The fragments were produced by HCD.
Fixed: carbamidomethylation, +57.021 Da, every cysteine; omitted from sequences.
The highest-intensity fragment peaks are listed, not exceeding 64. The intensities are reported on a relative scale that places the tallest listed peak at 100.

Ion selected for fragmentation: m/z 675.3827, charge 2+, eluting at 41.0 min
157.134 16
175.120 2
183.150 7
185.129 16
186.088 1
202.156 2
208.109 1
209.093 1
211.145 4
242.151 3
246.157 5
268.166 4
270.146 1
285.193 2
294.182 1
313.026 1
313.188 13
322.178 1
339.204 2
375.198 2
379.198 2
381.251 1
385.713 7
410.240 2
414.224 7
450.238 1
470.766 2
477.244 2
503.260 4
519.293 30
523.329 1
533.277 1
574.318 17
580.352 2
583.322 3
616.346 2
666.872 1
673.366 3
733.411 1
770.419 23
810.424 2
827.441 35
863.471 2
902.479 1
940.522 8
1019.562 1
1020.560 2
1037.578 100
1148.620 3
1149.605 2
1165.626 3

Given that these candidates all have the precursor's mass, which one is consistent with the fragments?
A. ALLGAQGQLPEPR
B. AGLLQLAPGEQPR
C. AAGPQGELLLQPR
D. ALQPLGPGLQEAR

Selected: D, ALQPLGPGLQEAR.

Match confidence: high
Peak assignments: y1 (175.12), y2 (246.16), y3 (375.20), y4 (503.26), y5 (616.35), y6 (673.37), y7 (770.42), y7(2+) (385.71), y8 (827.44), y8(2+) (414.22), y9 (940.52), y9(2+) (470.77), y10 (1037.58), y10(2+) (519.29), y11(2+) (583.32), b2 (185.13), b3 (313.19), b4 (410.24), b5 (523.33), b6 (580.35), y10-18 (1019.56), y10-17 (1020.56), y11-17 (1148.62), y11-18(2+) (574.32), a2 (157.13), a3 (285.19), parent-17(2+) (666.87), internal PL-28 (183.15), internal PL (211.15), internal LQ (242.15), internal PLG (268.17), internal LQP (339.20)